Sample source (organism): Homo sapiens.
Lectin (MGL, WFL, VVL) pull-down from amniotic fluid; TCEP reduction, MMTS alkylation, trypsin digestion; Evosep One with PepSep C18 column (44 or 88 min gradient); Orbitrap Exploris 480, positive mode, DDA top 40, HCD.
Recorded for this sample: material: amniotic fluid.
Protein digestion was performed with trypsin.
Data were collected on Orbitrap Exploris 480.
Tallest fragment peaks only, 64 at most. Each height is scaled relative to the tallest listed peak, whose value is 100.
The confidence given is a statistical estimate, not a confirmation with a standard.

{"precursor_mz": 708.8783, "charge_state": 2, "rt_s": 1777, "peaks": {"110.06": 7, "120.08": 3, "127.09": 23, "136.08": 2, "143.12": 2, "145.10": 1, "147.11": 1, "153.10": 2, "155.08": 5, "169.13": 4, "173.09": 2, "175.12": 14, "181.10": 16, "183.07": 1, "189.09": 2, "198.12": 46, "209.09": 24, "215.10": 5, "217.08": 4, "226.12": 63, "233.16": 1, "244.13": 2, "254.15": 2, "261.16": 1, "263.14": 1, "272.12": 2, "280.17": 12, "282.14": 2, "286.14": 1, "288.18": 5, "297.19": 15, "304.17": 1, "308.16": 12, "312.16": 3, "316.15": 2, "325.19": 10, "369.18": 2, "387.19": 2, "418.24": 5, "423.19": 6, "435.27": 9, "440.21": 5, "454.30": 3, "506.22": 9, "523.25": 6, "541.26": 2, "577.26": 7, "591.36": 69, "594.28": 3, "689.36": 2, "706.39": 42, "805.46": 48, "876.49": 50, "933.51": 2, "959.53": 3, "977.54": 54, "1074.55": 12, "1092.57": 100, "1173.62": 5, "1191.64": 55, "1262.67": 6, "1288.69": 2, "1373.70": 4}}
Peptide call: [+26.0157]-QAVDTAVDGVFIR
Assignment confidence: 0.80
Fragment assignments: 1092.57 is y10+ | 591.36 is y5+ | 226.12 is b2+ | 1191.64 is y11+ | 977.54 is y9+ | 876.49 is y8+ | 805.46 is y7+ | 198.12 is a2+ | 706.39 is y6+ | 209.09 is b2-NH3+ | 127.09 is a1+ | 297.19 is a3+ | 175.12 is y1+ | 308.16 is b3-NH3+ | 1074.55 is y10-H2O+ | 325.19 is b3+ | 435.27 is y3+ | 523.25 is b5-H2O+ | 423.19 is b4-NH3+ | 1262.67 is y12+ | 215.10 is internal VD | 155.08 is b1+ | 440.21 is b4+ | 1173.62 is y11-H2O+ | 217.08 is internal DT | 120.08 is immonium F | 959.53 is y9-H2O+ | 272.12 is internal VDG | 689.36 is y6-NH3+ | 173.09 is internal TA | 189.09 is internal DT-CO | 541.26 is b5+ | 387.19 is internal AVDT | 316.15 is internal VDT | 145.10 is internal TA-CO | 304.17 is internal GVF | 286.14 is internal AVD | 233.16 is internal FI-CO | 261.16 is internal FI